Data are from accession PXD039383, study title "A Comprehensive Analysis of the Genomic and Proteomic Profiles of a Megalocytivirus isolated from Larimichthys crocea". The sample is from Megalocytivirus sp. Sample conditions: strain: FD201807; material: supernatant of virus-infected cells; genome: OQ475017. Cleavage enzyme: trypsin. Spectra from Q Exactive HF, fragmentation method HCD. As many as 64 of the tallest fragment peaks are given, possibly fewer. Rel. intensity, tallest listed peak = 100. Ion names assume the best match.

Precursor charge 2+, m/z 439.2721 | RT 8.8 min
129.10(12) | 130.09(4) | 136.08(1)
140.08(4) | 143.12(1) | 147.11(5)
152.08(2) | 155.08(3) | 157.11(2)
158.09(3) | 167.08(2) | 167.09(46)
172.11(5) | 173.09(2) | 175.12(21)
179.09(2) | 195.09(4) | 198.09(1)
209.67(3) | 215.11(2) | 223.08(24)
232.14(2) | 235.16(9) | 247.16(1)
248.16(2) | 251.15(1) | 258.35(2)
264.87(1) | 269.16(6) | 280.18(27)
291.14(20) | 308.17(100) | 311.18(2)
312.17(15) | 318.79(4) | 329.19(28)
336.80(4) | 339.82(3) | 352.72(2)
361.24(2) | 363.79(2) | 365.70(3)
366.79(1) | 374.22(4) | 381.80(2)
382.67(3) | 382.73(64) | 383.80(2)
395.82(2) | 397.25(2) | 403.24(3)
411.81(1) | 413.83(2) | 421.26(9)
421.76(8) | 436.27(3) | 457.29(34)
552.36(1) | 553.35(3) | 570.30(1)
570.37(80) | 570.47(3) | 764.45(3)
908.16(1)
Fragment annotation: 175.12 -> y1, 232.14 -> y2, 329.19 -> y3, 457.29 -> y4, 570.37 -> y5, 764.45 -> y6, 382.73 -> y6(2+), 308.17 -> b2, 157.11 -> y1-18, 158.09 -> y1-17, 215.11 -> y2-17, 311.18 -> y3-18, 312.17 -> y3-17, 553.35 -> y5-17, 374.22 -> y6-17(2+), 403.24 -> b3-18, 280.18 -> a2, 155.08 -> internal-PG, 436.27 -> internal-H(cam)LK
Best candidate: LH(cam)LKPGR [90%]
Theoretical neutral mass: 876.5294 Da
Precursor error: +0.3 ppm
Explained intensity: 64%
From protein: Inter-alpha-trypsin inhibitor heavy chain H2 (Fragments) (ITIH2, P56651)
Protein positions: 18-24
Precursor neutral mass: 876.530 Da